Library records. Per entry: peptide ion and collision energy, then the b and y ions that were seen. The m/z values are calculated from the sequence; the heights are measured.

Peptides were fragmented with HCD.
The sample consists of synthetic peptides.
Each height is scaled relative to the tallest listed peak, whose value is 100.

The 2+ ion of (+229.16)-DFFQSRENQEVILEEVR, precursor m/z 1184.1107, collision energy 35
175.119[28] = y1;
274.187[43] = y2;
345.197[13] = b1;
403.230[13] = y3;
492.266[4] = b2;
532.273[4] = y4;
639.334[7] = b3;
645.357[5] = y5;
755.860[14] = b10^2;
758.441[5] = y6;
767.393[7] = b4;
800.918[2] = y13^2;
805.394[19] = b11^2;
854.425[2] = b5;
857.509[11] = y7;
861.936[16] = b12^2;
864.947[2] = y14^2;
918.478[11] = b13^2;
938.482[4] = y15^2;
982.999[15] = b14^2;
986.552[3] = y8;
1010.526[3] = b6;
1012.016[100] = y16^2;
1047.521[17] = b15^2;
1097.055[8] = b16^2;
1114.610[5] = y9;
1139.568[4] = b7;
1228.653[6] = y10;
1253.611[2] = b8;
1357.696[5] = y11;
1510.712[3] = b10;
1609.781[2] = b11

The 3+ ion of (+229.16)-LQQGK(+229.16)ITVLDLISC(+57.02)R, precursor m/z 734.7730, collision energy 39
175.119[28] = y1;
335.150[4] = y2;
343.254[33] = b1;
422.182[13] = y3;
471.313[17] = b2;
507.329[33] = b5^2;
535.266[7] = y4;
563.871[24] = b6^2;
599.371[9] = b3;
614.395[33] = b7^2;
648.350[83] = y5;
656.393[4] = b4;
663.929[22] = b8^2;
720.471[20] = b9^2;
763.377[11] = y6;
773.963[2] = y11^2;
777.985[100] = b10^2;
802.474[9] = y12^2;
834.527[22] = b11^2;
866.503[9] = y13^2;
876.461[13] = y7;
891.069[7] = b12^2;
930.532[15] = y14^2;
975.529[7] = y8;
1014.600[7] = b14^2;
1076.577[11] = y9;
1189.661[4] = y10

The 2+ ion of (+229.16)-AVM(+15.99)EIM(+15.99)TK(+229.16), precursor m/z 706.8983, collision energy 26
301.207[92] = b1;
376.276[66] = y1;
400.276[100] = b2;
477.323[31] = y2;
547.311[29] = b3;
624.359[33] = y3;
676.354[50] = b4;
737.443[43] = y4;
789.438[33] = b5;
866.485[32] = y5;
1013.521[55] = y6;
1037.521[19] = b7;
1112.589[53] = y7

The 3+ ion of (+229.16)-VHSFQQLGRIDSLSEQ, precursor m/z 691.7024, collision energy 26
147.076[72] = y1;
233.652[1] = b2^2;
276.119[11] = y2;
277.168[2] = b3^2;
329.239[4] = b1;
350.703[4] = b4^2;
363.151[16] = y3;
414.732[14] = b5^2;
466.298[4] = b2;
476.235[2] = y4;
478.761[26] = b6^2;
535.303[10] = b7^2;
553.330[3] = b3;
563.267[2] = y5;
563.814[2] = b8^2;
641.865[7] = b9^2;
698.407[8] = b10^2;
700.398[6] = b4;
755.920[23] = b11^2;
799.436[24] = b12^2;
828.457[3] = b5;
855.978[74] = b13^2;
899.494[60] = b14^2;
947.479[1] = y8;
956.515[3] = b6;
964.015[100] = b15^2;
1004.501[9] = y9;
1117.585[5] = y10;
1245.643[3] = y11;
1373.702[2] = y12

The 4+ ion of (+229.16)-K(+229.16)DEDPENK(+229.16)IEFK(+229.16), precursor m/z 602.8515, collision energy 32
351.731[17] = b2^2;
376.276[2] = y1;
416.252[5] = b3^2;
473.766[100] = b4^2;
523.344[5] = y2;
548.645[3] = b8^3;
586.340[3] = b9^3;
586.814[3] = b6^2;
618.889[5] = y6^2;
629.354[5] = b10^3;
652.387[3] = y3;
731.937[54] = y8^2;
765.471[2] = y4;
853.972[3] = y10^2;
946.525[3] = b4

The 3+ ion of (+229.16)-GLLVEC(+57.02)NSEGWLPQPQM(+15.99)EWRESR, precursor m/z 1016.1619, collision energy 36
175.119[33] = y1;
262.151[76] = y2;
287.192[24] = b1;
367.191[43] = y5^2;
391.194[14] = y3;
400.276[52] = b2;
431.712[10] = y6^2;
513.360[76] = b3;
612.428[76] = b4;
617.785[10] = y9^2;
730.341[14] = y11^2;
733.374[14] = y5;
741.471[76] = b5;
901.501[29] = b6;
908.433[10] = y14^2;
1015.544[33] = b7;
1102.576[24] = b8;
1231.619[43] = b9;
1288.641[100] = b10;
1380.647[10] = y22^2;
1459.675[10] = y11;
1474.720[29] = b11;
1587.804[29] = b12

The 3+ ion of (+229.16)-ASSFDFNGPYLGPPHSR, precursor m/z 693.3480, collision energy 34
175.119[4] = y1;
200.109[2] = y3^2;
248.635[2] = y4^2;
262.151[4] = y2;
297.161[11] = y5^2;
301.207[3] = b1;
325.672[6] = y6^2;
382.214[3] = y7^2;
388.239[3] = b2;
399.210[4] = y3;
475.271[11] = b3;
496.263[13] = y4;
512.272[7] = y9^2;
540.783[4] = y10^2;
593.315[41] = y5;
622.340[14] = b4;
650.337[100] = y6;
737.367[62] = b5;
763.421[29] = y7;
884.435[22] = b6;
926.484[11] = y8;
998.478[17] = b7;
1023.537[17] = y9;
1055.500[25] = b8;
1080.558[11] = y10;
1194.601[3] = y11;
1315.616[3] = b10

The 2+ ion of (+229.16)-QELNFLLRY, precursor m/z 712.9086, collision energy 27
182.081[3] = y1;
338.182[6] = y2;
358.229[23] = b1;
451.266[5] = y3;
487.271[31] = b2;
564.350[5] = y4;
622.372[100] = b8^2;
714.398[28] = b4;
825.462[10] = y6;
861.467[30] = b5;
938.546[22] = y7;
974.551[30] = b6;
1067.588[21] = y8

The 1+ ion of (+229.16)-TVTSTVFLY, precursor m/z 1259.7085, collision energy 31
331.218[20] = b1;
430.286[29] = b2;
531.334[32] = b3;
618.366[34] = b4;
719.414[93] = b5;
818.482[96] = b6;
965.551[100] = b7;
1078.635[39] = b8